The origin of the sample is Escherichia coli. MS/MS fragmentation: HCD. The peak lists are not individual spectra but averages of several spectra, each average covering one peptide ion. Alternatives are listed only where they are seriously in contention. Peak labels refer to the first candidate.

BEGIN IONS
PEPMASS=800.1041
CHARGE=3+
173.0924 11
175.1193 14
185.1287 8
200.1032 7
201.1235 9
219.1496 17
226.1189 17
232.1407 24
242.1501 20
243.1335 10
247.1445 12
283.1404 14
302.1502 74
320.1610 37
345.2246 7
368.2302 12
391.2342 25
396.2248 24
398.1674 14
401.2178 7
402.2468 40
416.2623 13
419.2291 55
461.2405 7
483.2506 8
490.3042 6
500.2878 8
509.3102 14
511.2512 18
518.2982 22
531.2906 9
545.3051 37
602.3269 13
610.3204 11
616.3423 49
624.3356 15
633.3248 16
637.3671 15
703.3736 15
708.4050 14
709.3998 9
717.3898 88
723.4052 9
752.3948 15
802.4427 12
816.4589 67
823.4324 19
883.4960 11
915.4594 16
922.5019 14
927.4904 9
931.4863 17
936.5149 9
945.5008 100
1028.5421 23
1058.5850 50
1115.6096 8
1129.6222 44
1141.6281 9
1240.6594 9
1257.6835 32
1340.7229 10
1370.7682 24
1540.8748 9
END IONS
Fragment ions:
173.0924: b2+
175.1193: y1+
185.1287: internal-AI
200.1032: internal-QA
201.1235: internal-VT
219.1496: internal-FV-CO
226.1189: internal-PQ
232.1407: y2+
242.1501: internal-IQ
243.1335: internal-IE
247.1445: internal-FV
283.1404: internal-PQG
302.1502: b3-H2O+
320.1610: b3+
345.2246: y3+
391.2342: a4+
396.2248: internal-PQGI
398.1674: internal-DPQG
401.2178: b4-H2O+
402.2468: y4+
419.2291: b4+
461.2405: internal-FVVD
490.3042: a5+
500.2878: b5-H2O+
509.3102: internal-PQGII
518.2982: b5+
545.3051: y5+
616.3423: y6+
633.3248: b6+
637.3671: internal-PQGIIQ
717.3898: y7+
816.4589: y8+
883.4960: y17++
915.4594: b9+
927.4904: y9-H2O+
945.5008: y9+
1028.5421: b10+
1058.5850: y10+
1129.6222: y11+
1141.6281: b11+
1240.6594: y12-NH3+
1257.6835: y12+
1340.7229: b13+
1370.7682: y13+
1540.8748: y15+
Peptide: ATFVVDPQGIIQAIEVTAE[+14.0157]GIGR (probable)
Share of listed intensity explained: 82%; Backbone bonds with an ion: 20 of 22; Protein's organism: Escherichia coli; Order not fixed by the main ion series: A1-T2, P7-Q8